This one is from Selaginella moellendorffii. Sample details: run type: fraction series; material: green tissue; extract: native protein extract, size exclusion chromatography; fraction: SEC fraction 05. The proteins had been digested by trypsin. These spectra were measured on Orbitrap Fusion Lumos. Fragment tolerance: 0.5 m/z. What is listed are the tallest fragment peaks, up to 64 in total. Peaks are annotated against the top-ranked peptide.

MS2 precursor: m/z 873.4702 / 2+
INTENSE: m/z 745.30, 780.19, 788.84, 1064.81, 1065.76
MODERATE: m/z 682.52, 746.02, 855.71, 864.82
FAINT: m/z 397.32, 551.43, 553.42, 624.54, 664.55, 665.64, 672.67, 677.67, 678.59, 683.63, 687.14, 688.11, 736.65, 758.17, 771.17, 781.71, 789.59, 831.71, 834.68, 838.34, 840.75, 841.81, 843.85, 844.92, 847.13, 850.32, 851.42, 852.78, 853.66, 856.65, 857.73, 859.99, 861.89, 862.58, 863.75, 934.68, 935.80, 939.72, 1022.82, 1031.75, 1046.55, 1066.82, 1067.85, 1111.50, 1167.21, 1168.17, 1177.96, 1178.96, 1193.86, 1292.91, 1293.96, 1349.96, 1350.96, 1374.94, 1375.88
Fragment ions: 397.32 [y3] | 553.42 [y5] | 624.54 [y6] | 1064.81 [y10] | 1177.96 [y11] | 1292.91 [y12] | 745.30 [y14(2+)] | 788.84 [y15(2+)] | 682.52 [b7] | 1193.86 [b12] | 1349.96 [b14] | 1374.94 [y13-17] | 551.43 [b6-18] | 664.55 [b7-18] | 864.82 [prec-18(2+)] | 665.64 [b7-18 M+1] | 683.63 [b7 M+1] | 1065.76 [y10 M+1] | 1178.96 [y11 M+1] | 1293.96 [y12 M+1] | 1350.96 [b14 M+1] | 1375.88 [y13-17 M+1]
Leading candidate: GISPVDLPETLAGVYSK
Confidence: 99%
Modifications: none; Formula: C79H128N18O26; Theoretical neutral mass: 1744.9247 Da; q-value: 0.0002; Precursor neutral mass: 1744.926 Da; Order taken from the database: G1-I2, P4-V5, P8-L11, G13-V14, Y15-K17